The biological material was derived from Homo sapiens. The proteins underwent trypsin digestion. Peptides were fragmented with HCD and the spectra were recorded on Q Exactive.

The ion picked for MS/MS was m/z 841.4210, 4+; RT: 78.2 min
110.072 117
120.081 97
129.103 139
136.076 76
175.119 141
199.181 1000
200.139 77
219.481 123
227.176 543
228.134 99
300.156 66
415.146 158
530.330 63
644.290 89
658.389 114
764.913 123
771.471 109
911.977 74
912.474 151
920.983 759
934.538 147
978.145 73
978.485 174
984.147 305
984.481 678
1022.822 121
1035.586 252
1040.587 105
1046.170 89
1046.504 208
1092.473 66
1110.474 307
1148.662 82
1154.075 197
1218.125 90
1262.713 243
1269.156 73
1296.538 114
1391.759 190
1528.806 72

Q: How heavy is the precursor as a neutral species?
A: First m/z − 1.00728, then × 4: 3361.655 Da.

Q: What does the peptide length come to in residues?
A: Length: 29 residues.

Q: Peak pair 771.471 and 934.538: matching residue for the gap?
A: Gap of 163.067 observed, consistent with residue mass 163.063 for tyrosine (Y).

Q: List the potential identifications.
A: ILADPSDDTKGFFDPNTHENLTYLQLLER (confidence 99%)

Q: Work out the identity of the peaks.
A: 199.18 a2, 920.98 y15^2, 984.48 y25^3 M+1, 227.18 b2, 984.15 y25^3, 1035.59 y8, 1262.71 y10, 1046.50 y27^3 M+1, 1154.08 y19^2, 1391.76 y11, 415.15 DPSD internal, 912.47 y15-NH3^2, 934.54 y7, 175.12 y1, 764.91 y12^2, 110.07 imm. H, 658.39 y5, 771.47 y6, 228.13 NL internal, 120.08 imm. F, 1218.13 y20^2, 644.29 PSDDTK internal, 1046.17 y27^3, 1148.66 y9, 200.14 NL-CO internal, 136.08 imm. Y, 911.98 y15-H2O^2, 1528.81 y12, 300.16 LAD internal, 530.33 y4

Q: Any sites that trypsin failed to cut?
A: missed=1; after K10.

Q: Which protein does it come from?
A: Epiplakin (EPPK1, P58107), residues 1717 to 1745.